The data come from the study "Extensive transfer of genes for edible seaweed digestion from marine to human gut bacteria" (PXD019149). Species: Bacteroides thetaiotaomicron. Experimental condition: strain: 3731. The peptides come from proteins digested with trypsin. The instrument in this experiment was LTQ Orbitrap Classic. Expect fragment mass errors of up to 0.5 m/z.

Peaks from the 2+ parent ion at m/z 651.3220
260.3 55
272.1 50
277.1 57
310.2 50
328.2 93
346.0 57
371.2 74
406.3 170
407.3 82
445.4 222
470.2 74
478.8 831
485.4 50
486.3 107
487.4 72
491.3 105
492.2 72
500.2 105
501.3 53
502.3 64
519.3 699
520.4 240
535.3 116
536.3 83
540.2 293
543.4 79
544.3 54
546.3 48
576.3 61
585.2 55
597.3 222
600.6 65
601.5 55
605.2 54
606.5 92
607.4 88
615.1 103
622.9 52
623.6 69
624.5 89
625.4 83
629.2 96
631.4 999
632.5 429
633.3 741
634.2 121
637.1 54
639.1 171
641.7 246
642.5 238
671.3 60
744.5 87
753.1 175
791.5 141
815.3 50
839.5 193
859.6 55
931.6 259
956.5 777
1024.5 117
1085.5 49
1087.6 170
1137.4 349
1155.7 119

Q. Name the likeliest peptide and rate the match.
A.
1) ESEPDIWNAIK, 99%

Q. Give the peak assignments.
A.
260.3  y(2) +IK
445.4  y(4) +NA
631.4  y(5) +W
744.5  y(6) +I
859.6  y(7) +D
956.5  y(8) +P
478.8  y(8)^2
1085.5  y(9) +E
543.4  y(9)^2
346.0  b(3) +ESE
671.3  b(6) +PDI
1155.7  b(10)
328.2  b(3)-H2O
540.2  b(5)-H2O
839.5  b(7)-H2O
1024.5  b(9)-H2O
632.5  y(5) iso1

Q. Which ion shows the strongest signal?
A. The peak at m/z 631.4 belongs to y(5), i.e. the last 5 residues (WNAIK), charge 1+.

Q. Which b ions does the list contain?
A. b3, b6 and b10.

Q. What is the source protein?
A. Phosphoenolpyruvate carboxykinase (ATP) (pckA, Q8A414), residues 290 to 300.

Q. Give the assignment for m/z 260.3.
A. m/z 260.3: y(2), the last 2 residues (IK), charge 1+.